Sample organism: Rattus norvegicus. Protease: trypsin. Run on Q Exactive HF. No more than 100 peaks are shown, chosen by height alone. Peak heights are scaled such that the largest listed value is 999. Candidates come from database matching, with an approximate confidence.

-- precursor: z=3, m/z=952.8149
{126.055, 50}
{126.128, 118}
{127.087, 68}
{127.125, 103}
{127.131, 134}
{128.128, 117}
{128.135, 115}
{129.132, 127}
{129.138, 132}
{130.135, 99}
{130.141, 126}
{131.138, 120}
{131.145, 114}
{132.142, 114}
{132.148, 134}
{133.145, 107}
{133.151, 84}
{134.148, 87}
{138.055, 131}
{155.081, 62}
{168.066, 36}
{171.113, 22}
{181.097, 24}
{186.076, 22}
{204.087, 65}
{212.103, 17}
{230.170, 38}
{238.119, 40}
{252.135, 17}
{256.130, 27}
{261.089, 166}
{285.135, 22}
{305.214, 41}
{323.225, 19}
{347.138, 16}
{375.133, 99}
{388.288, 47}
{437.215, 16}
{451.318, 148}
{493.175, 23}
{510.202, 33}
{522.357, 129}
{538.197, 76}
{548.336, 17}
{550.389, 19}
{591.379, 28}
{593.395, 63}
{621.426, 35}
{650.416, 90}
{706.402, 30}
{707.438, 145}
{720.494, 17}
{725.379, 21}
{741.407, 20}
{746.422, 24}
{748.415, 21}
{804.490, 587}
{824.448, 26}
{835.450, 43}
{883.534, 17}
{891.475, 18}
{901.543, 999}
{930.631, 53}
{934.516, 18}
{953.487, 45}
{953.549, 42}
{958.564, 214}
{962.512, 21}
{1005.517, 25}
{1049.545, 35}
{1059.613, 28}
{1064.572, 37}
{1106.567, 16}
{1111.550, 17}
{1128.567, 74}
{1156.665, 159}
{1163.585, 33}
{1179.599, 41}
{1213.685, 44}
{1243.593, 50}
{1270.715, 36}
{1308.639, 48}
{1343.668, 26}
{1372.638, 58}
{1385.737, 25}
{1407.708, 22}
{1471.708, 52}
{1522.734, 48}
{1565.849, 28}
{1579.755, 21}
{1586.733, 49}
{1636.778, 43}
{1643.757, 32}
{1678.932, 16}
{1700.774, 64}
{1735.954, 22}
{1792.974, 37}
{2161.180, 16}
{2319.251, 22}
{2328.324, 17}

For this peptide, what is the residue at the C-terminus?
Residue: lysine (K).

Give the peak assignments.
451.318: y1 +K[TMTpro]
522.357: y2 +A
593.395: y3 +A
650.416: y4 +G
707.438: y5 +G
804.490: y6 +P
901.543: y7 +P
958.564: y8 +G
1059.613: y9 +T
1156.665: y10 +P
1213.685: y11 +G
1270.715: y12 +G
1385.737: y13 +D
2161.180: y17
2319.251: y19 +SA
261.089: b2 +[Acetyl]-AM[Oxidation]
375.133: b3 +N
538.197: b4 +Y
1128.567: b7 +SAK[TMTpro]
1243.593: b8 +D
1372.638: b9 +E
1471.708: b10 +V
1586.733: b11 +D
1643.757: b12 +G
1700.774: b13 +G
1064.572: b7-CH4SO
1111.550: b7-NH3
1179.599: b8-CH4SO
1308.639: b9-CH4SO
1407.708: b10-CH4SO
1522.734: b11-CH4SO
1579.755: b12-CH4SO
1636.778: b13-CH4SO
347.138: a3
510.202: a4
127.087: int(GP-CO)
155.081: int(GP)
212.103: int(GGP)
238.119: int(GPT-H2O)
252.135: int(GPP)
256.130: int(GPT)
548.336: int(K[TMTpro]D)
591.379: int(SAK[TMTpro])
706.402: int(SAK[TMTpro]D)
748.415: int(AK[TMTpro]DE)
305.214: tag ion
126.128: reporter ion
127.125: reporter ion
127.131: reporter ion
128.128: reporter ion
128.135: reporter ion
129.132: reporter ion
129.138: reporter ion
130.135: reporter ion
130.141: reporter ion
131.138: reporter ion
131.145: reporter ion
132.142: reporter ion
132.148: reporter ion
133.145: reporter ion
133.151: reporter ion
134.148: reporter ion

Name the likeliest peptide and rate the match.
[Acetyl]-AM[Oxidation]NYSAK[TMTpro]DEVDGGPTGPPGGAAK[TMTpro], probability 99%